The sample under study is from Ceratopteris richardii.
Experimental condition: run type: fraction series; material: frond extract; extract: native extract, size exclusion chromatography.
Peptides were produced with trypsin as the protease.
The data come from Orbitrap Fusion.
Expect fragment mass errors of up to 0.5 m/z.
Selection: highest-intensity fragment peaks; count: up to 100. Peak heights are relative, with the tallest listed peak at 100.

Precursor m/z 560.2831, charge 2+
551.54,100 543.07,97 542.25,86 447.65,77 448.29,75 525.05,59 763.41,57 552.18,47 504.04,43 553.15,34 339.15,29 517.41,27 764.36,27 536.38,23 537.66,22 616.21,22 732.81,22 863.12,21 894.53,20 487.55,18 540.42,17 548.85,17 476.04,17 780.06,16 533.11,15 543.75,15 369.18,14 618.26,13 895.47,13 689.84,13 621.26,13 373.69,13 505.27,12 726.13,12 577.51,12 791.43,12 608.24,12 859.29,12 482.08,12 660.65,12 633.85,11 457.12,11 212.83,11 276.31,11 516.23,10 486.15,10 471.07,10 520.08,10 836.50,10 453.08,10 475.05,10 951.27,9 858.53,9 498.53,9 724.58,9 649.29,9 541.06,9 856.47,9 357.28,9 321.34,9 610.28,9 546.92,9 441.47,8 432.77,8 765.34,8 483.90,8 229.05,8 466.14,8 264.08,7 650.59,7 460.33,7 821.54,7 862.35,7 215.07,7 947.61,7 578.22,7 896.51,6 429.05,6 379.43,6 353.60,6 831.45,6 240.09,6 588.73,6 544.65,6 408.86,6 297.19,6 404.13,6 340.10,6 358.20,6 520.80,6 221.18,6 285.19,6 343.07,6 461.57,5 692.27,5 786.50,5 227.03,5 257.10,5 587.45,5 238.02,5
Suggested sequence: [Acetyl]-AGSVFPAWSR
Conf.: 99%
Runners-up: none
Calculated mass: 1118.5509 Da
Precursor error: +0.7 ppm
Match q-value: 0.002
Measured neutral mass: 1118.552 Da
Order not fixed by the main ion series: A1-S3, P6-A7, S9-R10
Fragment assignments:
551.54: parent-H2O 2+
448.29: y3
763.41: y6
552.18: parent-NH3 2+
504.04: b5 or y9 2+
339.15: b4-H2O
764.36: y6 isotope
616.21: y5
486.15: b5-H2O
858.53: b8
357.28: b4
862.35: y7
240.09: b3-H2O